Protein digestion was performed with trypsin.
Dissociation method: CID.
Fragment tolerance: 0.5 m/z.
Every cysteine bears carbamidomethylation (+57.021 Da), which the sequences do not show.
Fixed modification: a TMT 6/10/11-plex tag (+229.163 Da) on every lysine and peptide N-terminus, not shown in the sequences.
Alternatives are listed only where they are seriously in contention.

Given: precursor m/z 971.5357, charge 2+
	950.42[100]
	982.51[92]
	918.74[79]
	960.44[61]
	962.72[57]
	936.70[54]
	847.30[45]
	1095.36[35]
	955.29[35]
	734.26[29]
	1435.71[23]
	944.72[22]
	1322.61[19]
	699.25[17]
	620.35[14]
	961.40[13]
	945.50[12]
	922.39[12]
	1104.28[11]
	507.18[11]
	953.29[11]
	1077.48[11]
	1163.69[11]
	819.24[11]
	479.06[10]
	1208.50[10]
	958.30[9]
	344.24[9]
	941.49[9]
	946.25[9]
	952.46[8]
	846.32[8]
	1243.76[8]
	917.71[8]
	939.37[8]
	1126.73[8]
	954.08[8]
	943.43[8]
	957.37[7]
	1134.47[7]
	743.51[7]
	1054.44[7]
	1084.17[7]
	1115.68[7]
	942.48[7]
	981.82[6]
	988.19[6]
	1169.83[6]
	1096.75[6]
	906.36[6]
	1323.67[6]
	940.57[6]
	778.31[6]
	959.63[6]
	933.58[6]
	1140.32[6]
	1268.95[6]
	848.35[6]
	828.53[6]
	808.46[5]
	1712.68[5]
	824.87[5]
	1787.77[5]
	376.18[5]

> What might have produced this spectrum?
{"NYLNILPGEFYITR": "near certain, 99%"}

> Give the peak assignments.
  344.24 b_1
  479.06 a_2
  507.18 b_2
  620.35 b_3
  699.25 y_5
  734.26 b_4
  819.24 a_5
  847.30 b_5
  848.35 b_5 isotope
  943.43 b_6-17
  960.44 b_6
  961.40 b_6 isotope
  962.72 precursor-18^2+
  982.51 y_8
  1077.48 y_9-18
  1095.36 y_9
  1208.50 y_10
  1243.76 b_9
  1322.61 y_11
  1323.67 y_11 isotope
  1435.71 y_12

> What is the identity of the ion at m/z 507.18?
The ion b_2 gives the peak at m/z 507.18; it corresponds to the first 2 residues (NY), charge 1+.